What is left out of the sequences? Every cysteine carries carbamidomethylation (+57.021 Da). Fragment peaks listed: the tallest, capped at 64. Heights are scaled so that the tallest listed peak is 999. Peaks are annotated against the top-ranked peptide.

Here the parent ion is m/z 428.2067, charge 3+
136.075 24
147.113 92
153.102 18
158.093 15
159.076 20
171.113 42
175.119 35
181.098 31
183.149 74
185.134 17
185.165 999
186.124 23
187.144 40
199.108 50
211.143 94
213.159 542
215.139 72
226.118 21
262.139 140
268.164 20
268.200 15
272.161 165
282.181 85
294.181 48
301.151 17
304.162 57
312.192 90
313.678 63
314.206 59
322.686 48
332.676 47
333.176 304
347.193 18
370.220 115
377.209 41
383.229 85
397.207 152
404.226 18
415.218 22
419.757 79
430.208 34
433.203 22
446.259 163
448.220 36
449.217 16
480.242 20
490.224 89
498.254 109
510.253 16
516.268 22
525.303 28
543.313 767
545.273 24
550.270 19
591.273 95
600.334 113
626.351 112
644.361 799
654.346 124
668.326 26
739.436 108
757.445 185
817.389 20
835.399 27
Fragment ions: y1 +R (175.119), y2 +E (304.162), y3 +E (433.203), y4 +G (490.224), y5 +T (591.273), y7 +PF (835.399), b4 (448.220), b5 +P (545.273), y1-NH3 (158.093), y7-H2O (817.389), b4-H2O (430.208)
Candidates, best first:
1) FGKDPFTGEER | probable
Modifications: none; Elemental formula: C57H83N15O19; Mass error: -0.5 ppm; Bonds covered: 7 of 10
Another precursor seems to contribute: VLTPLADK, charge 2, m/z 428.76; its peaks: y1 (147.113), b2 (213.159), y2 (262.139), b3 (314.206), y3 (333.176), y4 (446.259), y5 (543.313), y6 (644.361), y7 (757.445)

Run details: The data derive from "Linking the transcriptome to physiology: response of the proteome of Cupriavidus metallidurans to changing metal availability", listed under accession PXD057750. Taxonomy: Cupriavidus metallidurans CH34. Recorded for this sample: medium: Tris-buffered mineral salt medium with sodium gluconate. Peptides were generated by digestion with trypsin. Recorded with HCD fragmentation (instrument: Orbitrap Exploris 480).